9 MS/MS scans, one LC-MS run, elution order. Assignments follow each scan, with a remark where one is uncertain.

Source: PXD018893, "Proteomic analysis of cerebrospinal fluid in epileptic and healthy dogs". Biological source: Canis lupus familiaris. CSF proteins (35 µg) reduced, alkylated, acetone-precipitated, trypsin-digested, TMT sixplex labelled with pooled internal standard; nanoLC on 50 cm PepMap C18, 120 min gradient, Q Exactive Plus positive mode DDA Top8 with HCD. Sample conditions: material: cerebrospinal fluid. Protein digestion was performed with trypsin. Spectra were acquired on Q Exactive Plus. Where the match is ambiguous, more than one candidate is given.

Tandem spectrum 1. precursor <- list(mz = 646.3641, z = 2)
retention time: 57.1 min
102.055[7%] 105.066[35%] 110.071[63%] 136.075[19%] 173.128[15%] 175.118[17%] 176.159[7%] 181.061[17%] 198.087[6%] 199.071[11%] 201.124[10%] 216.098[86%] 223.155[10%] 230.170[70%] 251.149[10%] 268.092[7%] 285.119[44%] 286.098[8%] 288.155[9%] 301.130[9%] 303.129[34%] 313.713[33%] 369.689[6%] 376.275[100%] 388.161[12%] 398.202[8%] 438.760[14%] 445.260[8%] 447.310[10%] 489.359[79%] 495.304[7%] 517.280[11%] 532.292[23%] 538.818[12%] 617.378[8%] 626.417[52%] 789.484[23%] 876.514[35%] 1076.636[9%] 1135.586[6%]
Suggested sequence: SQSISYHLK(tmt) - confident
Theoretical neutral mass: 1290.7135 Da
Error: +0.1 ppm
Explained intensity: 79%
What each peak is: 110.071 -> Imm-H, 136.075 -> Imm-Y, 173.128 -> int(SI-CO), 198.087 -> b2-H2O, 199.071 -> b2-NH3, 201.124 -> int(SI), 216.098 -> b2, 223.155 -> int(HL-CO), 230.170 -> whole tag, 251.149 -> int(HL), 285.119 -> b3-H2O, 288.155 -> int(SIS), 301.130 -> int(YH), 303.129 -> b3, 376.275 -> y1, 388.161 -> int(SYH), 398.202 -> b4-H2O, 438.760 -> y5^2, 489.359 -> y2, 495.304 -> y6^2, 538.818 -> y7^2, 626.417 -> y3, 789.484 -> y4, 876.514 -> y5, 1076.636 -> y7

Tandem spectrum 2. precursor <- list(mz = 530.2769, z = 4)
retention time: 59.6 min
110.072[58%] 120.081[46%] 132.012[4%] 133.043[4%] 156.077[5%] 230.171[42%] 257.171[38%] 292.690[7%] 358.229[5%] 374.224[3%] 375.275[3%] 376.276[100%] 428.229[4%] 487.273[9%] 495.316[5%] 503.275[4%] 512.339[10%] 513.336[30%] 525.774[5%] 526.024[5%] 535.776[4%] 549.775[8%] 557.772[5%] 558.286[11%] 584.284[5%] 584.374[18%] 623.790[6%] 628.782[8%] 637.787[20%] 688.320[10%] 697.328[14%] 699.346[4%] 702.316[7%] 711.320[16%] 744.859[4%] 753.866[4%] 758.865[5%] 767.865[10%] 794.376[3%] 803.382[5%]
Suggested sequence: no reliable match

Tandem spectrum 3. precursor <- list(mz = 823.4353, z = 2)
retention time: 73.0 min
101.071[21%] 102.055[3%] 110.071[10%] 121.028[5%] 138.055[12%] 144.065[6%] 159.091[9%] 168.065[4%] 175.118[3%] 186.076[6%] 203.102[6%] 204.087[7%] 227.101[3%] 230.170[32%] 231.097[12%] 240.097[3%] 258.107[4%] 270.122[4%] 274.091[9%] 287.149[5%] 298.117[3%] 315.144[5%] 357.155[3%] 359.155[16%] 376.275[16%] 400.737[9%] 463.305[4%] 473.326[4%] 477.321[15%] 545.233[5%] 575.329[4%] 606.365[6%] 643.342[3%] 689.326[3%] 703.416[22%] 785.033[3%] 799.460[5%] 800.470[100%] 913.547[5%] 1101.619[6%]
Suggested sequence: TEQWSTLPPETK(tmt) - confident
Theoretical neutral mass: 1644.8562 Da
Error: -0.1 ppm
Explained intensity: 72%
What each peak is: 101.071 -> Imm-Q, 102.055 -> Imm-E, 159.091 -> Imm-W, 203.102 -> a2, 227.101 -> int(PE), 230.170 -> whole tag, 231.097 -> b2, 240.097 -> int(EQ-H2O), 258.107 -> int(EQ), 287.149 -> int(QW-CO), 315.144 -> int(QW), 359.155 -> b3, 376.275 -> y1, 477.321 -> y2, 545.233 -> b4, 606.365 -> y3, 703.416 -> y4, 800.470 -> y5, 913.547 -> y6

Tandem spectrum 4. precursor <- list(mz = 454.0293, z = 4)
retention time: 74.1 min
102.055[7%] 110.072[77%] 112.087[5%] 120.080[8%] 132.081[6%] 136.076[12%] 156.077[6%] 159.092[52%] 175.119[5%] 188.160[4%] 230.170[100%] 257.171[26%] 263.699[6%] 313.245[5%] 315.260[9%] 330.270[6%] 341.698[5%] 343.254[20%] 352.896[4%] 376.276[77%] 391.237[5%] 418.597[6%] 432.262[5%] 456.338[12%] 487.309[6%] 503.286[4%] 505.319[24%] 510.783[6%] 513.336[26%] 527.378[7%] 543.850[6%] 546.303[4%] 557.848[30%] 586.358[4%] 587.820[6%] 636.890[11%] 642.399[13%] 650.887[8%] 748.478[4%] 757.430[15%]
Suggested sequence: (tmt)-ILADDK(tmt)WHK(tmt) - confident
Theoretical neutral mass: 1812.0866 Da
Error: +0.8 ppm
Explained intensity: 77%
What each peak is: 110.072 -> Imm-H, 159.092 -> Imm-W, 230.170 -> whole tag, 257.171 -> y2^2, 315.260 -> a1, 341.698 -> y3-NH3^2, 343.254 -> b1, 352.896 -> y4^3, 376.276 -> y1, 391.237 -> y5^3, 456.338 -> b2, 513.336 -> y2, 527.378 -> b3, 557.848 -> b6^2, 586.358 -> y5^2, 642.399 -> b4, 650.887 -> b7^2, 757.430 -> b5

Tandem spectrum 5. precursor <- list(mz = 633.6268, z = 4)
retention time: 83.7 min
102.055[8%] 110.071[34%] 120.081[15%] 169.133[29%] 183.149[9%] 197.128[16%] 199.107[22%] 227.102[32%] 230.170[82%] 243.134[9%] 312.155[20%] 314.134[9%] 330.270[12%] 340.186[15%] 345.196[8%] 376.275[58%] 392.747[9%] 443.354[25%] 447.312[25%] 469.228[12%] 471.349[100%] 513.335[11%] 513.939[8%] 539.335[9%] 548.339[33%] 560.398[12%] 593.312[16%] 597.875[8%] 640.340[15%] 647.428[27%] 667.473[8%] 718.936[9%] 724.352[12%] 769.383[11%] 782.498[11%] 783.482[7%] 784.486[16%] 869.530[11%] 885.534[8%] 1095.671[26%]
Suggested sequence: K(tmt)IPVDSPELEVPLTHSIAK(tmt) - probable
Theoretical neutral mass: 2530.4776 Da
Error: +0.2 ppm
Explained intensity: 86%
What each peak is: 102.055 -> Imm-E, 110.071 -> Imm-H, 169.133 -> int(PV-CO), 197.128 -> int(PV), 199.107 -> int(PE-CO), 227.102 -> int(PE), 230.170 -> whole tag, 243.134 -> int(EL), 312.155 -> int(PVD), 314.134 -> int(SPE), 330.270 -> a1, 340.186 -> int(PEL), 376.275 -> y1, 392.747 -> y5^2, 443.354 -> a2, 447.312 -> y2, 469.228 -> int(PELE), 471.349 -> b2, 539.335 -> y8-H2O^2, 548.339 -> y8^2, 560.398 -> y3, 597.875 -> y9^2, 647.428 -> y4, 667.473 -> b4, 718.936 -> y11^2, 782.498 -> b5, 784.486 -> y5, 869.530 -> b6, 885.534 -> y6, 1095.671 -> y8

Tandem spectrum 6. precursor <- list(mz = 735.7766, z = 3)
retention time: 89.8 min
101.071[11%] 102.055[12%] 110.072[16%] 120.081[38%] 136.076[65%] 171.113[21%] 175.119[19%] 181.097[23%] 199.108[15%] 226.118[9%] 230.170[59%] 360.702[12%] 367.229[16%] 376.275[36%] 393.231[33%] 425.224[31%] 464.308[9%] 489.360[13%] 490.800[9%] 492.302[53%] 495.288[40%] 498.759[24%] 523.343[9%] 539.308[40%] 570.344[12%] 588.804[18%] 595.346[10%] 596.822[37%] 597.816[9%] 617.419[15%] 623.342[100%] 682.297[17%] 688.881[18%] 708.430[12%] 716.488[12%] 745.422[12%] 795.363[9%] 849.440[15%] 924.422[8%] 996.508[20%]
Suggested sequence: (tmt)-K(tmt)NFNN(deam)DIALVQLK(tmt) - possible; alternatively (tmt)-K(tmt)N(deam)FNNDIALVQLK(tmt) - unlikely; alternatively (tmt)-K(tmt)NFN(deam)NDIALVQLK(tmt) - unlikely
The site of the modification is ambiguous.
What each peak is for the leading candidate: 101.071 -> Imm-Q, 120.081 -> Imm-F, 230.170 -> whole tag, 376.275 -> y1, 489.360 -> y2, 539.308 -> b5^2, 596.822 -> b6^2, 617.419 -> y3, 688.881 -> b8^2, 716.488 -> y4, 745.422 -> b9^2

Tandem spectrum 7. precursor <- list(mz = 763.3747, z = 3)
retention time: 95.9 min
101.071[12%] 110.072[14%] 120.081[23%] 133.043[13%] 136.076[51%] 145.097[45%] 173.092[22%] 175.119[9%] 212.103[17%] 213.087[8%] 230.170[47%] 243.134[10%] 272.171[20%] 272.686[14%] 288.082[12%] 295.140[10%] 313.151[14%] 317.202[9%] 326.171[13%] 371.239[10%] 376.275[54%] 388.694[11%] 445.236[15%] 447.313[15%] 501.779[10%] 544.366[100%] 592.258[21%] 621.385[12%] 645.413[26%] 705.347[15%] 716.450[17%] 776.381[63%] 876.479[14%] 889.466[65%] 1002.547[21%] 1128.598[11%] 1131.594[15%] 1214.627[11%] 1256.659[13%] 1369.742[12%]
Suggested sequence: TADGDFPNTIQC(cam)AYIHLVPR - probable
Theoretical neutral mass: 2287.1056 Da
Error: -1.4 ppm
Explained intensity: 34%
What each peak is: 101.071 -> Imm-Q, 110.072 -> Imm-H, 120.081 -> Imm-F, 133.043 -> Imm-C(cam), 136.076 -> Imm-Y, 145.097 -> a2, 173.092 -> b2, 175.119 -> y1, 272.171 -> y2, 288.082 -> int(DGD), 295.140 -> int(PNT-H2O), 313.151 -> int(PNT), 371.239 -> y3, 621.385 -> y5, 1128.598 -> y9, 1256.659 -> y10, 1369.742 -> y11

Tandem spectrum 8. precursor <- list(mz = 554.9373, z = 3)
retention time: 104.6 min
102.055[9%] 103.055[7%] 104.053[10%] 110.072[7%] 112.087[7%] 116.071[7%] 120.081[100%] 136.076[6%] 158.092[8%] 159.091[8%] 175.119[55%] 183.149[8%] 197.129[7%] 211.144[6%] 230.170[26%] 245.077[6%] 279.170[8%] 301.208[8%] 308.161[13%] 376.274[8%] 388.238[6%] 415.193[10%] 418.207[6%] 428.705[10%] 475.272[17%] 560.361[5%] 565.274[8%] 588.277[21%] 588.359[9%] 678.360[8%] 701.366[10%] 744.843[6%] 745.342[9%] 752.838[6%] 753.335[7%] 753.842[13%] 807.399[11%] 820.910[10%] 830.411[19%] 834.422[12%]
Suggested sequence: (tmt)-ASSIMDELFQDR + a sodium ion in place of a proton (+21.982 Da) (site open) - probable
What each peak is: 104.053 -> Imm-M, 112.087 -> Imm-R-NH3, 120.081 -> Imm-F, 158.092 -> y1-NH3, 175.119 -> y1, 230.170 -> whole tag, 301.208 -> b1, 388.238 -> b2, 415.193 -> y6^2, 418.207 -> y3, 475.272 -> b3, 560.361 -> a4, 565.274 -> y4, 588.359 -> b4, 678.360 -> y5, 834.422 -> b6

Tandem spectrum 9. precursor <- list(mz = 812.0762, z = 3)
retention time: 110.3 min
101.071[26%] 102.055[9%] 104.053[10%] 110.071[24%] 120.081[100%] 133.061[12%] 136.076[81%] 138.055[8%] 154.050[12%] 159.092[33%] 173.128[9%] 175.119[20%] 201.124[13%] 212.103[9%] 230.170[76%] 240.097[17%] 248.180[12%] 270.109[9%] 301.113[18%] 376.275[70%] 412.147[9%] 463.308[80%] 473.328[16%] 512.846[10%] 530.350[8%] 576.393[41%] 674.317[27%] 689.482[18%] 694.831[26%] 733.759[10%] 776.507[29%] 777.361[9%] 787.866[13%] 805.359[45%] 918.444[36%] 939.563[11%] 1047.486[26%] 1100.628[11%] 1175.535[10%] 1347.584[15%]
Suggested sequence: (tmt)-GEEEMLEQGDFYSLLSK(tmt) selected as M+1 - probable
Theoretical neutral mass: 2432.2187 Da
Explained intensity: 74%
What each peak is: 101.071 -> Imm-Q, 102.055 -> Imm-E, 104.053 -> Imm-M, 120.081 -> Imm-F, 136.076 -> Imm-Y, 173.128 -> int(SL-CO), 201.124 -> int(SL), 230.170 -> whole tag, 301.113 -> int(QGD), 376.275 -> y1, 463.308 -> y2, 576.393 -> y3, 674.317 -> b4, 689.482 -> y4, 776.507 -> y5, 777.361 -> a5, 805.359 -> b5, 918.444 -> b6, 939.563 -> y6, 1047.486 -> b7, 1175.535 -> b8, 1347.584 -> b10